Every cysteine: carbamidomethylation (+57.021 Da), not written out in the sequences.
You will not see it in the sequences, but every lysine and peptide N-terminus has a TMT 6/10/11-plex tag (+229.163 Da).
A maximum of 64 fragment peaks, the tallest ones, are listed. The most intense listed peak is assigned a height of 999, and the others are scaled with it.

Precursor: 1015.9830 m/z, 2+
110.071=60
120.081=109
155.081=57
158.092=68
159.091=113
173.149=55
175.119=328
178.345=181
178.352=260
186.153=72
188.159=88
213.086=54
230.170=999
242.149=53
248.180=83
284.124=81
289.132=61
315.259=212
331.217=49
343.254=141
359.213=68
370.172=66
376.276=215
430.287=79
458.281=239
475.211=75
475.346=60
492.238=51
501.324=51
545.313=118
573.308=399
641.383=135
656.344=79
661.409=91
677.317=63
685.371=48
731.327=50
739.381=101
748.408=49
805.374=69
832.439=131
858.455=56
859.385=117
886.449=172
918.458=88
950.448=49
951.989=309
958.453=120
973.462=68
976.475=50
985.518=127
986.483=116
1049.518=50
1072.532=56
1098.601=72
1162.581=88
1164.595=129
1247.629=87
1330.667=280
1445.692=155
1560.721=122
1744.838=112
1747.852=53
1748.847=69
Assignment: IDDM(ox)M(ox)FVLQGQWMR
How sure: 0.99
Competing matches: n/a
Mods: oxidation on M4 and oxidation on M5
Monoisotopic mass: 2029.9627 Da
Explained intensity: 46%
Bonds covered: 9 of 13
Observed mass: 2029.951 Da
Residues the ladder does not order: F6-V7, G10-Q11, W12-M13
Identified fragments: y1 175.119, y3 492.238, y5 677.317, y6 805.374, y7 918.458, y9 1164.595, b1 343.254, b2 458.281, b3 573.308, y1-NH3 158.092, y2-NH3 289.132, y3-NH3 475.211, y10-CH4SO 1247.629, b4-CH4SO 656.344, b6-CH4SO 950.448, b7-CH4SO 1049.518, a1 315.259, a2 430.287, a3 545.313, F immonium 120.081, W immonium 159.091, intact tag 230.170

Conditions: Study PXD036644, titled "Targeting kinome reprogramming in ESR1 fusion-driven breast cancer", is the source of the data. Species listed for the study: Homo sapiens and Mus musculus. Conditions of this sample: material: patient-derived xenograft tumor; clinical group: ER-positive breast cancer; fraction: 04. Digested with trypsin. The fragmentation method was HCD, and the measurements were made on LTQ Orbitrap.